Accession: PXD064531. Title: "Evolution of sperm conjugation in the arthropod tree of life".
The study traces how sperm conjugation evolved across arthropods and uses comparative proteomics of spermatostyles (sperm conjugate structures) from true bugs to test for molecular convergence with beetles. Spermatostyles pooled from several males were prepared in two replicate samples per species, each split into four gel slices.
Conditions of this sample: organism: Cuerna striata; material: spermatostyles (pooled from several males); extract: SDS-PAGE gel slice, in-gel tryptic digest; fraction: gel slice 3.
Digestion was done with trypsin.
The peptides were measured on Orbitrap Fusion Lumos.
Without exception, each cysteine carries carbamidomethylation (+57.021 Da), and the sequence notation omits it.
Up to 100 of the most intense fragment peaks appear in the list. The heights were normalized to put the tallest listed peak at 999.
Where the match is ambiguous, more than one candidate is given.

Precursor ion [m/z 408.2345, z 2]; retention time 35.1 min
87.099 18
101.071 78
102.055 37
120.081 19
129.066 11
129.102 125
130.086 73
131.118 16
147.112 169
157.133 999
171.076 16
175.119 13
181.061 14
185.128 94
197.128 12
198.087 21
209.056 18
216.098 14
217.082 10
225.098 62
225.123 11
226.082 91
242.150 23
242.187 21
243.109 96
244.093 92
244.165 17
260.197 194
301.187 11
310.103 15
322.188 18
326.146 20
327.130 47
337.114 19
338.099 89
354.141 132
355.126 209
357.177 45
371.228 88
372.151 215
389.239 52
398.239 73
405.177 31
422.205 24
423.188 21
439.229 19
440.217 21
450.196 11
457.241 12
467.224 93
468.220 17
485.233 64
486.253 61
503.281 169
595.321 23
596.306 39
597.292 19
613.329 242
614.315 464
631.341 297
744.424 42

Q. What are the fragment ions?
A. y1 at 147.11 | y2 at 260.20 | y3 at 389.24 | y4 at 503.28 | y5 at 631.34 | y6 at 744.42 | b2 at 185.13 | y1-H2O at 129.10 | y1-NH3 at 130.09 | y2-H2O at 242.19 | y3-H2O at 371.23 | y4-NH3 at 486.25 | y5-H2O at 613.33 | y5-NH3 at 614.32 | a2 at 157.13 | NE-CO internal at 216.10 | NE-H2O internal at 226.08 | IQ internal at 242.15 | QN internal at 243.11 | NE internal at 244.09 | QNE-H2O internal at 354.14 | NEL internal at 357.18 | QNE internal at 372.15 | IQNE internal at 485.23 | imm Q at 101.07 | imm E at 102.06

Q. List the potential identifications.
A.
* AIQNELK	very strong

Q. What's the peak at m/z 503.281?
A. Peak m/z 503.281 -> y4: the last 4 residues (NELK), charge 1+.

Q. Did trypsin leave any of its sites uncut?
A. No site was missed.

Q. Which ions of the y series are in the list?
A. y1, y2, y3, y4, y5 and y6.